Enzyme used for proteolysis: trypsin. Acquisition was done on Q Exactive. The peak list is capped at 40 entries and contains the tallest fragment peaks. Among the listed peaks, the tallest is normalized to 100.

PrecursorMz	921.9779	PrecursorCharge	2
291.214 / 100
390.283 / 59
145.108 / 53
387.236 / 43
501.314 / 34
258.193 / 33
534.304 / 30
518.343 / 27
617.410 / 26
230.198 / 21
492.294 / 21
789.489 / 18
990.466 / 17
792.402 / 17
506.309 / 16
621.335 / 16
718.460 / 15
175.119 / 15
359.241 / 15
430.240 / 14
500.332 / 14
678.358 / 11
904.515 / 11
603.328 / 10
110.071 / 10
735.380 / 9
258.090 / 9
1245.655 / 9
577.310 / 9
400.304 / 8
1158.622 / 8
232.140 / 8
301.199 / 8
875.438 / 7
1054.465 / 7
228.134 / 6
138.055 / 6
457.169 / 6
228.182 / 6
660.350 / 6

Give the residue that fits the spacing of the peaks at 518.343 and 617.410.
The peaks are 99.067 apart, matching valine (V) with residue mass 99.068.

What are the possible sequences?
[iTRAQ4plex]-LEFSGGGM[Oxidation]DATVQVK[iTRAQ4plex]
ID confidence: near certain
Close rivals: nothing close

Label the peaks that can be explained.
291.214  y1
390.283  y2
518.343  y3
617.410  y4
718.460  y5
789.489  y6
904.515  y7
258.193  b1
387.236  b2
534.304  b3
621.335  b4
678.358  b5
735.380  b6
792.402  b7
1054.465  b9
500.332  y3-H2O
501.314  y3-NH3
1158.622  y11-CH4SO
1245.655  y12-CH4SO
603.328  b4-H2O
660.350  b5-H2O
875.438  b8-CH4SO
990.466  b9-CH4SO
230.198  a1
359.241  a2
506.309  a3
228.134  internal VQ
145.108  cleaved tag